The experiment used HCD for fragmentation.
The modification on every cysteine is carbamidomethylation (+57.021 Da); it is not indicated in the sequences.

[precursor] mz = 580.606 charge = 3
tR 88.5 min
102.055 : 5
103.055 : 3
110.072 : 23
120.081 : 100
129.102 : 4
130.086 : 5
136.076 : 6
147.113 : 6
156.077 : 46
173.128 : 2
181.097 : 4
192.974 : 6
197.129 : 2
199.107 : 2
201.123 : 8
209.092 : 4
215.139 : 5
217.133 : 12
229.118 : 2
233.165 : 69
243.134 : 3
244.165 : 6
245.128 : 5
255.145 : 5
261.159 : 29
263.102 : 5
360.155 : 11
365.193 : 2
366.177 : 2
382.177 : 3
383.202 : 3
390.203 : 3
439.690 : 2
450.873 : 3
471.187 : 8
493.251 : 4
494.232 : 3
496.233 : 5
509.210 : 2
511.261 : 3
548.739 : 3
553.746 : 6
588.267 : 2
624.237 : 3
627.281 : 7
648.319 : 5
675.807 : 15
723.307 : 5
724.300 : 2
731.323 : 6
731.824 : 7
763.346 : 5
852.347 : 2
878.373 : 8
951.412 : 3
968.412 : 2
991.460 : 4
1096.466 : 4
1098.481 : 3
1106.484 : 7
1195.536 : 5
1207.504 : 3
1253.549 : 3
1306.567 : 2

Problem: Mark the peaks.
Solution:
  156.08 y1 +H
  255.15 y2 +V
  383.20 y3 +Q
  511.26 y4 +Q
  648.32 y5 +H
  763.35 y6 +D
  382.18 y6++
  878.37 y7 +D
  439.69 y7++
  991.46 y8 +I
  496.23 y8++
  1106.48 y9 +D
  553.75 y9++
  1253.55 y10 +F
  627.28 y10++
  675.81 y11++ +P
  450.87 y11+++
  261.16 b2 +FL
  390.20 b3 +E
  365.19 y3-H2O
  366.18 y3-NH3
  493.25 y4-H2O
  494.23 y4-NH3
  731.32 y12-H2O++
  233.17 a2
  201.12 DI-CO internal
  215.14 LE-CO internal
  217.13 PF-CO internal
  229.12 DI internal
  243.13 LE internal
  245.13 PF internal
  263.10 FD internal
  360.16 PFD internal
  509.21 DHQQ internal
  588.27 PFDID internal
  102.06 immonium E
  110.07 immonium H
  120.08 immonium F
  731.82 y12-H2O++ isotope

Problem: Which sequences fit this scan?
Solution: FLEPFDIDDHQQVH
Confidence in the match: almost certain